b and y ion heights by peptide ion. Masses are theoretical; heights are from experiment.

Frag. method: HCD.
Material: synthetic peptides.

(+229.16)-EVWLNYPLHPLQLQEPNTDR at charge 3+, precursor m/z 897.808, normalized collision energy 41
175.119=0.450 "y1" / 290.146=0.030 "y2" / 359.213=0.380 "b1" / 391.194=0.040 "y3" / 458.281=0.580 "b2" /
505.237=0.010 "y4" / 602.289=0.490 "y5" / 644.361=0.760 "b3" / 691.377=0.030 "b9 2+" / 731.332=0.060 "y6" /
757.445=0.550 "b4" / 859.390=0.100 "y7" / 871.488=1.000 "b5" / 972.474=0.150 "y8" / 1034.551=0.440 "b6" /
1100.533=0.100 "y9" / 1131.604=0.040 "b7" / 1213.617=0.100 "y10" / 1244.688=0.070 "b8" / 1310.670=0.420 "y11" /
1447.729=0.040 "y12"

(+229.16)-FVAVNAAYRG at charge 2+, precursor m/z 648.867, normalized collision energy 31
377.239=1.000 "b1" / 395.204=0.110 "y3" / 476.307=0.570 "b2" / 547.344=0.520 "b3" / 611.351=0.850 "b9 2+" /
646.413=0.370 "b4" / 651.321=0.200 "y6" / 750.389=0.300 "y7" / 760.456=0.360 "b5" / 821.426=0.540 "y8" /
831.493=0.330 "b6" / 902.530=0.590 "b7" / 920.495=0.720 "y9" / 1065.593=0.140 "b8"

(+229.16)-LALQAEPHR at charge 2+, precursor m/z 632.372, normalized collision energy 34
175.119=1.000 "y1" / 312.178=0.030 "y2" / 343.254=0.420 "b1" / 409.231=0.970 "y3" / 414.291=0.390 "b2" /
527.375=0.280 "b3" / 538.273=0.050 "y4" / 545.316=0.060 "b8 2+" / 609.310=0.090 "y5" / 655.434=0.270 "b4" /
726.471=0.240 "b5" / 737.369=0.110 "y6" / 850.453=0.140 "y7" / 855.514=0.620 "b6" / 921.490=0.300 "y8" /
952.567=0.030 "b7" / 1089.625=0.130 "b8"

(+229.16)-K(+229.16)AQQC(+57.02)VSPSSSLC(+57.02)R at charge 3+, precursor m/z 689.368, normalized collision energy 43
175.119=0.540 "y1" / 294.218=0.230 "b1 2+" / 329.736=0.200 "b2 2+" / 335.150=0.100 "y2" / 393.766=0.540 "b3 2+" /
403.695=0.040 "y7 2+" / 448.234=0.080 "y3" / 457.795=0.560 "b4 2+" / 535.266=0.140 "y4" / 537.810=1.000 "b5 2+" /
587.344=0.310 "b6 2+" / 587.428=0.160 "b1" / 622.298=0.130 "y5" / 630.860=0.470 "b7 2+" / 658.465=0.110 "b2" /
709.330=0.270 "y6" / 722.903=0.070 "b9 2+" / 766.419=0.040 "b10 2+" / 786.524=0.130 "b3" / 806.383=0.750 "y7" /
809.935=0.030 "b11 2+" / 893.415=0.590 "y8" / 914.582=0.100 "b4" / 946.492=0.060 "b13 2+" / 992.483=0.160 "y9" /
1074.613=0.060 "b5" / 1152.514=0.130 "y10" / 1173.681=0.050 "b6" / 1260.714=0.050 "b7" / 1280.572=0.060 "y11" /
1408.631=0.030 "y12" / 1479.668=0.060 "y13"

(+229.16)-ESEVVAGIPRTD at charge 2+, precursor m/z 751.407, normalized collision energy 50
134.045=0.020 "y1" / 235.092=0.080 "y2" / 359.213=0.450 "b1" / 391.194=0.030 "y3" / 446.245=0.270 "b2" /
488.246=0.230 "y4" / 575.287=1.000 "b3" / 601.330=0.020 "y5" / 658.352=0.030 "y6" / 674.356=0.640 "b4" /
729.389=0.040 "y7" / 773.424=0.260 "b5" / 828.457=0.020 "y8" / 844.461=0.120 "b6" / 901.483=0.100 "b7" /
927.526=0.030 "y9" / 1143.600=0.020 "y11"

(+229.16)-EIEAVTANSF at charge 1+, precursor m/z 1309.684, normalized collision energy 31
359.213=0.290 "b1" / 472.297=0.210 "b2" / 601.339=0.660 "b3" / 672.377=1.000 "b4" / 771.445=0.840 "b5" /
872.493=0.500 "b6" / 943.530=0.190 "b7" / 1057.573=0.210 "b8" / 1144.605=0.100 "b9"

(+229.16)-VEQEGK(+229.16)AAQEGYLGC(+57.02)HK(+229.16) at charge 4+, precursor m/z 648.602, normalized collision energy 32
257.171=0.500 "y2 2+" / 337.186=0.300 "y3 2+" / 365.697=0.600 "y4 2+" / 376.276=0.600 "y1" / 422.239=0.500 "y5 2+" /
513.335=0.600 "y2" / 532.281=0.200 "y7 2+" / 565.335=0.200 "b6 2+" / 600.853=0.300 "b7 2+" / 626.342=0.200 "y13 3+" /
636.372=0.500 "b8 2+" / 673.365=0.200 "y3" / 700.401=0.400 "b9 2+" / 730.387=0.800 "y4" / 764.922=0.300 "b10 2+" /
793.433=1.000 "b11 2+" / 843.471=0.100 "y5" / 874.965=0.800 "b12 2+" / 931.507=0.300 "b13 2+" / 960.017=0.200 "b14 2+" /
1040.033=0.100 "b15 2+"

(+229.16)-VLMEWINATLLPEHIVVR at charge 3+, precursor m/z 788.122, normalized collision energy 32
175.119=0.050 "y1" / 312.203=0.040 "y5 2+" / 373.256=0.050 "y3" / 425.251=0.200 "y7 2+" / 481.793=0.090 "y8 2+" /
486.340=0.030 "y4" / 573.363=0.060 "b3" / 623.399=0.110 "y5" / 702.406=0.430 "b4" / 752.441=0.040 "y6" /
849.494=1.000 "y7" / 888.485=0.550 "b5" / 962.578=0.260 "y8" / 1001.569=0.260 "b6" / 1075.662=0.170 "y9" /
1115.612=0.060 "b7" / 1176.710=0.130 "y10" / 1186.649=0.030 "b8" / 1247.747=0.060 "y11" / 1287.697=0.030 "b9" /
1361.790=0.110 "y12" / 1400.781=0.030 "b10"

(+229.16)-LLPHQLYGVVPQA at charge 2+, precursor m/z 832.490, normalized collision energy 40
218.114=0.188 "y2" / 315.166=0.625 "y3" / 343.254=0.396 "b1" / 414.235=0.021 "y4" / 456.338=1.000 "b2" /
466.300=0.458 "b6 2+" / 547.832=0.083 "b7 2+" / 553.391=0.188 "b3" / 576.342=0.208 "b8 2+" / 690.450=0.688 "b4" /
931.593=0.104 "b6" / 1094.656=0.062 "b7" / 1151.677=0.146 "b8" / 1250.746=0.042 "b9"

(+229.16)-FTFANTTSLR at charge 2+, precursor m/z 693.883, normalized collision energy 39
175.119=1.000 "y1" / 288.203=0.130 "y2" / 375.235=0.120 "y3" / 377.239=0.560 "b1" / 476.283=0.120 "y4" /
478.286=0.370 "b2" / 577.330=0.080 "y5" / 625.355=0.420 "b3" / 691.373=0.110 "y6" / 696.392=0.500 "b4" /
762.410=0.200 "y7" / 810.435=0.370 "b5" / 909.479=0.210 "y8" / 911.482=0.160 "b6" / 1010.527=0.380 "y9" /
1012.530=0.070 "b7" / 1099.562=0.090 "b8"

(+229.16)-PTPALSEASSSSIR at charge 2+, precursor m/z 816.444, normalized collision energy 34
175.119=0.680 "y1" / 288.203=0.070 "y2" / 375.235=0.050 "y3" / 428.271=1.000 "b2" / 462.267=0.030 "y4" /
549.299=0.050 "y5" / 596.361=0.230 "b4" / 636.331=0.040 "y6" / 707.368=0.340 "y7" / 709.445=0.250 "b5" /
796.477=0.120 "b6" / 836.411=0.090 "y8" / 923.443=0.230 "y9" / 925.519=0.230 "b7" / 996.556=0.140 "b8" /
1036.527=0.140 "y10" / 1083.588=0.070 "b9" / 1204.617=0.800 "y12" / 1305.664=0.120 "y13" / 1344.684=0.090 "b12" /
1457.769=0.080 "b13"

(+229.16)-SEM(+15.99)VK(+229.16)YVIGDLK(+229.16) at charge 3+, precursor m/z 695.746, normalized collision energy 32
376.276=0.400 "y1" / 489.360=1.000 "y2" / 525.307=0.200 "b5 2+" / 606.839=0.400 "b6 2+" / 656.373=0.800 "b7 2+" /
661.408=0.800 "y4" / 712.915=0.600 "b8 2+" / 774.492=0.800 "y5" / 798.939=0.800 "b10 2+" / 873.561=0.200 "y6"

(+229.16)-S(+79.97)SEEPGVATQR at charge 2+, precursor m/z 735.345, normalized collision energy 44
175.119=0.820 "y1" / 303.178=0.140 "y2" / 397.169=0.100 "b1" / 475.262=0.150 "y4" / 574.331=0.050 "y5" /
613.243=0.120 "b3" / 631.352=0.080 "y6" / 728.405=1.000 "y7" / 742.286=0.190 "b4" / 857.448=0.180 "y8" /
896.360=0.100 "b6" / 986.490=0.120 "y9" / 1073.522=0.050 "y10"